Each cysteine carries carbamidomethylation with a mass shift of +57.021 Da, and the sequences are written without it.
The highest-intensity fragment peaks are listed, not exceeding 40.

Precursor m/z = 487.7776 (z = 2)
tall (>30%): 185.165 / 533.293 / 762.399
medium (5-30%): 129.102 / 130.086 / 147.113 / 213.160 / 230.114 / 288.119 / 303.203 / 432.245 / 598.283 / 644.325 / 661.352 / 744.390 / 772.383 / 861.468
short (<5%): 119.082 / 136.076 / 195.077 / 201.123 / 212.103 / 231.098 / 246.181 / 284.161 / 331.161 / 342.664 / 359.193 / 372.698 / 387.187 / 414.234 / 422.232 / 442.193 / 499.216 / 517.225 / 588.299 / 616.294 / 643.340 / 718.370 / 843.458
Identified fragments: 129.102 y1-H2O | 130.086 y1-NH3 | 147.113 y1 | 185.165 a2 | 201.123 internal VT | 212.103 internal TQ-H2O | 213.160 b2 | 230.114 internal TQ | 231.098 internal TE | 246.181 y2 | 288.119 internal TEG | 303.203 y3 | 331.161 internal TQT | 372.698 y7-H2O(2+) | 387.187 internal TEGV | 414.234 y4-H2O | 422.232 y8-H2O(2+) | 432.245 y4 | 533.293 y5 | 643.340 y6-H2O | 644.325 y6-NH3 | 661.352 y6 | 744.390 y7-H2O | 762.399 y7 | 843.458 y8-H2O | 861.468 y8
Matches:
1. LVTQTEGVK (confidence 99%)
Modified residues: none
Elemental formula: C42H75N11O15
Calculated monoisotopic mass: 973.5444 Da
Error: -3.9 ppm
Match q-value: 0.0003
Stretches of unproven order: none

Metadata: Protease for the digest: trypsin. For these measurements the instrument was Q Exactive.